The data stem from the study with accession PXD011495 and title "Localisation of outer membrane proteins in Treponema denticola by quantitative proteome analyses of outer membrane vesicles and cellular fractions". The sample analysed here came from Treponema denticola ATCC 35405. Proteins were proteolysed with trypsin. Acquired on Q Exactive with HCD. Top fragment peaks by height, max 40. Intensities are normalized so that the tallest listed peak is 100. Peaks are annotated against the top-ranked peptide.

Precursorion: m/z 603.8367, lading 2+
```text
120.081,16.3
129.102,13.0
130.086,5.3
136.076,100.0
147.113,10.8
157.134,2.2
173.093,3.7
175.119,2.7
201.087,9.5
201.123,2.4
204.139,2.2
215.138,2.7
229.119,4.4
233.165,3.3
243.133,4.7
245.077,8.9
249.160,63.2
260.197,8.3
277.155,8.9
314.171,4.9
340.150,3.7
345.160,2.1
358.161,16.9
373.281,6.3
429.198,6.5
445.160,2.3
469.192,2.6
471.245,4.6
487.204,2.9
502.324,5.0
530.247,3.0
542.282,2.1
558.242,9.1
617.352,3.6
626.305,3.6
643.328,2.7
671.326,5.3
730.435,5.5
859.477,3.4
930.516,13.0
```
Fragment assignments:
y1-H2O: 129.102
y1-NH3: 130.086
Imm-Y: 136.076
y1: 147.113
AE-CO internal: 173.093
AE internal: 201.087
LD-CO internal: 201.123
EL-CO internal: 215.138
LD internal: 229.119
EL internal: 243.133
DE internal: 245.077
a2: 249.160
y2: 260.197
b2: 277.155
IAE internal: 314.171
ELD-H2O internal: 340.150
ELD internal: 358.161
y3: 373.281
AELD internal: 429.198
LDEL internal: 471.245
ELDE internal: 487.204
y4: 502.324
y5: 617.352
y6: 730.435
y7: 859.477
y8: 930.516
Candidate: YIAELDELLK (almost certain, 99%)
Chemical formula: C56H91N11O18
Monoisotopic mass: 1205.6544 Da
Intensity explained: 84%
Bonds covered: 8 of 9
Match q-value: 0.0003
Protein's organism: Treponema denticola
Order not fixed by the main ion series: Y1-I2